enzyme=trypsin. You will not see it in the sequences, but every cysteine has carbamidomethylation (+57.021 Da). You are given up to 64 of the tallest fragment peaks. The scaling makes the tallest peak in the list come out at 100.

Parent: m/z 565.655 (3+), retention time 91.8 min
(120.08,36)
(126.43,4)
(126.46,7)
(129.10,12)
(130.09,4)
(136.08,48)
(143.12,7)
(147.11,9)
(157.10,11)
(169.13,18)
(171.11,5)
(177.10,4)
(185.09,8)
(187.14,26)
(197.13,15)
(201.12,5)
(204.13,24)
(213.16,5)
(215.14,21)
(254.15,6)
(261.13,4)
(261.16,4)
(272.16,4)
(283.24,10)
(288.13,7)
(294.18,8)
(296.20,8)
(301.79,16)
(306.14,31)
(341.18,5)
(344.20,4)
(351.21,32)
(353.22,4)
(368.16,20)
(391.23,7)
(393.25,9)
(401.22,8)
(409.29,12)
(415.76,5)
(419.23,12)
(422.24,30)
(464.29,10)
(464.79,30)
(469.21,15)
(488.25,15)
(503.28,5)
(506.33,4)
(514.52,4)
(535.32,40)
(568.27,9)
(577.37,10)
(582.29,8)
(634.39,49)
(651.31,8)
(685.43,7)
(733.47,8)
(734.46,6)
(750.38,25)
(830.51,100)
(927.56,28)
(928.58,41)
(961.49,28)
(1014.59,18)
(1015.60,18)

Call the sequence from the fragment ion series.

With m/z 565.655 and charge 3+, the precursor has a neutral mass of 1693.943 Da.

y series | from C-terminus | start H2O + H+ (19.018):
y1 147.11: +128.09 = K
y2 204.13: +57.02 = G
y3 351.21: +147.08 = F
y4 422.24: +71.03 = A
y5 535.32: +113.08 = L/I
y6 634.39: +99.07 = V
y7 733.47: +99.08 = V
y8 830.51: +97.04 = P
y9 927.56: +97.05 = P
y10 1014.59: +87.03 = S
Gap from the last y ion to MH+: 680.36 = a gap (residues unknown)

b ions, from the N-terminus, starting at a proton (1.007):
b2 215.14: +214.13 = a gap consistent with L/I + T
b3 272.16: +57.02 = G
b4 419.23: +147.07 = F
b5 582.29: +163.06 = Y

From b 582.29, y 1014.59 and the neutral mass: 99.08 = V

Putting the steps together: [gap 214.13]GFYVSPPVVLAFGK. This is not a full sequence. L is written for L/I.

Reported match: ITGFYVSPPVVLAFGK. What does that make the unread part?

Gap 214.13 -> IT (214.132)
Whole peptide: calculated 1693.944 Da, measured 1693.943.

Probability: 99%
Peak assignments: 120.08 imm F | 129.10 y1-H2O | 130.09 y1-NH3 | 136.08 imm Y | 147.11 y1 | 157.10 int(SP-CO) | 185.09 int(SP) | 187.14 a2 | 197.13 b2-H2O | 204.13 y2 | 213.16 int(VL) | 215.14 b2 | 254.15 b3-H2O | 272.16 b3 | 288.13 int(TGF-H2O) | 294.18 int(PPV) | 296.20 int(PVV) | 306.14 int(TGF) | 351.21 y3 | 368.16 int(GFY) | 391.23 a4 | 401.22 b4-H2O | 415.76 y8 2+ | 419.23 b4 | 422.24 y4 | 464.29 y9 2+ | 469.21 int(TGFY) | 506.33 int(PPVVL) | 535.32 y5 | 577.37 int(PPVVLA) | 582.29 b5 | 634.39 y6 | 733.47 y7 | 750.38 b7-H2O | 830.51 y8 | 927.56 y9 | 1014.59 y10 | 1015.60 y10 M+1